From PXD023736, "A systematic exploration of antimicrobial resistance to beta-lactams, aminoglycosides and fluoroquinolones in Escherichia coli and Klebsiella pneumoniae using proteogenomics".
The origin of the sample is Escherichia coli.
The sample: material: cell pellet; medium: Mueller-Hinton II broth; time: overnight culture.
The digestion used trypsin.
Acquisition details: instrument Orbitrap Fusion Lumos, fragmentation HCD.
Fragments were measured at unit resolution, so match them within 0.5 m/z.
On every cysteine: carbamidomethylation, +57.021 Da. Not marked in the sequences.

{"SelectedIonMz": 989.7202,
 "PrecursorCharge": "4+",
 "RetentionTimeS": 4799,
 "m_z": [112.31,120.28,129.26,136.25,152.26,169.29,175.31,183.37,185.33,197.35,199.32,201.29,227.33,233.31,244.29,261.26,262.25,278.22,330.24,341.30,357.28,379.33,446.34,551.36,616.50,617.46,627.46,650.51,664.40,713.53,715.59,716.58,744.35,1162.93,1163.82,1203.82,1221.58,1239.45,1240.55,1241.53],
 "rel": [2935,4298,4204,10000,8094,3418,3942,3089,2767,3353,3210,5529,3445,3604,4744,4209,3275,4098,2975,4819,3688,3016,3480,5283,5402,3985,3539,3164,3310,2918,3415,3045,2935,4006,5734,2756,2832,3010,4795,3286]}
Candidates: unassigned
Precursor neutral mass: 3954.852 Da